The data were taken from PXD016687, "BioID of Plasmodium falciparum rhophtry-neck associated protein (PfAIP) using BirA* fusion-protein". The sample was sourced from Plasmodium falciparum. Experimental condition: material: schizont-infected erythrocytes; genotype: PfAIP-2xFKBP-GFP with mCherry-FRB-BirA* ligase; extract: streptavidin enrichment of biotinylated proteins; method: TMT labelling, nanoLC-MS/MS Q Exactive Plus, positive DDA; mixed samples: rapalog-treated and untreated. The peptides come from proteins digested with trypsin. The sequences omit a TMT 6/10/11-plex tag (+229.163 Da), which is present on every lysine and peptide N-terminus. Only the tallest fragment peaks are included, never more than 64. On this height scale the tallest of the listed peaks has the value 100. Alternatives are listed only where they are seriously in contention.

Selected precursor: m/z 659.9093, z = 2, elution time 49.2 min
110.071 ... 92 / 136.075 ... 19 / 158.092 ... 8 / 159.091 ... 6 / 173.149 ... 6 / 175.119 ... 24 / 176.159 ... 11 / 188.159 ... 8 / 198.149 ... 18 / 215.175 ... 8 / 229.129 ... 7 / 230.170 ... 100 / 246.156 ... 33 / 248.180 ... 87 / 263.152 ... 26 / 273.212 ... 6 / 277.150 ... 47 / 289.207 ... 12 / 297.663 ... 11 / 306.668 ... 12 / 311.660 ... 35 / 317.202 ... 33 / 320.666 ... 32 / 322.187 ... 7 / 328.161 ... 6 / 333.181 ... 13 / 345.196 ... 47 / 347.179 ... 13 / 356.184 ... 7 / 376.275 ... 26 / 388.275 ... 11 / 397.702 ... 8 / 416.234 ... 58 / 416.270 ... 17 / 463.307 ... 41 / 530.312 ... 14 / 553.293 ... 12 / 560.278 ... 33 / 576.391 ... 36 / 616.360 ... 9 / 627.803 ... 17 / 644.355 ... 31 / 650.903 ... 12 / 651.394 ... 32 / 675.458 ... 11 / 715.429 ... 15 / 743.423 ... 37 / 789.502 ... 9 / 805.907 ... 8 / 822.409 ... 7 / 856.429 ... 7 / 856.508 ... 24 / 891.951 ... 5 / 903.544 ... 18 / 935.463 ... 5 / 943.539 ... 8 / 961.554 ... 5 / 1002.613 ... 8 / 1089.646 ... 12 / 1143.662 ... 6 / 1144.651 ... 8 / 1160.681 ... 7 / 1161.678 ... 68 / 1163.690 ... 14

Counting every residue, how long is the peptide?
Residue count: 8.

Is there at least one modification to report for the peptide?
No.

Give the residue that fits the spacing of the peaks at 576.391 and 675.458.
A residue mass of 99.068, that of valine (V), matches the observed gap of 99.067.

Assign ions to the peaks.
230.170,cleaved tag
289.207,a1
317.202,b1
328.161,internal VNN
376.275,y1
388.275,a2
416.270,b2
463.307,y2
530.312,b3
576.391,y3
616.360,a4
644.355,b4
650.903,p-H2O++
651.394,p-NH3++
675.458,y4
715.429,a5
743.423,b5
789.502,y5
856.508,b6
903.544,y6
943.539,b7
1002.613,y7

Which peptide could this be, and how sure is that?
SVNNVISK
Certainty: high
Other contenders: none

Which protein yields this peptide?
Rhoptry-associated protein 2 (RAP2, Q9U432), residues 242 to 249 (not unique: other genes encoding it, 9).